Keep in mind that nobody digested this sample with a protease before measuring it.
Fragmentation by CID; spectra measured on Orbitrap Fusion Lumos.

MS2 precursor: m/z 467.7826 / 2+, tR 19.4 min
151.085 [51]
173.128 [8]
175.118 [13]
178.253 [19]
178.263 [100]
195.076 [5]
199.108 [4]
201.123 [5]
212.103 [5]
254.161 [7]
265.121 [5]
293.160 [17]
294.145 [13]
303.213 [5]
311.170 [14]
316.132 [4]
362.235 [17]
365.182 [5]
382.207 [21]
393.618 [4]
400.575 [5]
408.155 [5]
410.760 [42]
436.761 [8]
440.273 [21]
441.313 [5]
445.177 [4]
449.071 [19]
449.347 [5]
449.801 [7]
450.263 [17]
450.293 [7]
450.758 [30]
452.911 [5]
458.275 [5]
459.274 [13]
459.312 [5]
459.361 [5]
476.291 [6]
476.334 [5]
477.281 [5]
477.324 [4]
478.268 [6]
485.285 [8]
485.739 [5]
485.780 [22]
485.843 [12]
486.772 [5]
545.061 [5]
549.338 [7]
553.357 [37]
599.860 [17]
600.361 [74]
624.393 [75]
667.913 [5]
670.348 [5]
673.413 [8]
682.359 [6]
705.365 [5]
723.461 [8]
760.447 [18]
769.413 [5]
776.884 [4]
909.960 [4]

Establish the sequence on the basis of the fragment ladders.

The precursor at m/z 467.7826, charge 2+, has a neutral mass of 933.551 Da.

y ladder from the C-terminus, baseline water + proton = 19.018:
y1 175.118: +156.100 = R
y2 303.213: +128.095 = K
y3 440.273: +137.060 = H
y4 553.357: +113.084 = L/I
y5 624.393: +71.036 = A
y6 723.461: +99.068 = V
Delta mass, final y ion to intact peptide (MH+): 211.10 = tentatively N + P, order unknown

Here is the b series, read from the N-terminus and starting from a proton (1.007):
b2 212.103: +211.096 = tentatively N + P, order unknown
b3 311.170: +99.067 = V
b4 382.207: +71.037 = A
b 760.447: +378.240 = an unread stretch
The last b ion falls 156.10 short of MH+ minus water, which corresponds to R

These steps get as far as <211.096>VALHKR, leaving the gaps open. Each L may be isoleucine.

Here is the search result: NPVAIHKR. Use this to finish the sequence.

211.096 Da is NP, whose residues add up to 211.096.
Peptide mass: 933.551 Da (calculated).

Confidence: very strong, 99%
Fragment assignments:
- 175.118: y1
- 195.076: b2-NH3
- 212.103: b2
- 293.160: b3-H2O
- 294.145: b3-NH3
- 303.213: y2
- 311.170: b3
- 362.235: y6++
- 365.182: b4-NH3
- 382.207: b4
- 410.760: y7++
- 440.273: y3
- 459.274: p-NH3++
- 477.281: b5-H2O
- 478.268: b5-NH3
- 553.357: y4
- 624.393: y5
- 723.461: y6
- 760.447: b7